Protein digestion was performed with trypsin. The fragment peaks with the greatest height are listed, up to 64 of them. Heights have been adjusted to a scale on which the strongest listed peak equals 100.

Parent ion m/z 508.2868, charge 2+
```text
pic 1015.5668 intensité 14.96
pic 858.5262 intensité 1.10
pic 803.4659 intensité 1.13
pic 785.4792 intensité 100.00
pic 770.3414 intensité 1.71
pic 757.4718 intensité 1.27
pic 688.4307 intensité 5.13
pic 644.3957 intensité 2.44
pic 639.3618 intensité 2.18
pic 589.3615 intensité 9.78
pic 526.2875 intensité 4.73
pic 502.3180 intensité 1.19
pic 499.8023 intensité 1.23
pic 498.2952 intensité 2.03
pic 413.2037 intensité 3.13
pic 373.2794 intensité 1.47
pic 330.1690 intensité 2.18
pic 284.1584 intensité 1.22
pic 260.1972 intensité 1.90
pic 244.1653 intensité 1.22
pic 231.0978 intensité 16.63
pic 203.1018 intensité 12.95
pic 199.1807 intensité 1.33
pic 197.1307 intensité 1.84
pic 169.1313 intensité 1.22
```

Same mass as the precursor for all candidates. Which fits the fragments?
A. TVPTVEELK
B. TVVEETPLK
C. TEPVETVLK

TEPVETVLK, choice C. Matches (b and y ions) = 2 for A, 1 for B and 5 for C.

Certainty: confident
Ion assignments: int. PV 197.13 | a2 203.10 | b2 231.10 | y2 260.20 | int. VET 330.17 | int. PVETV 526.29 | y5 589.36 | y6 688.43 | y7 785.48 | parent 1015.57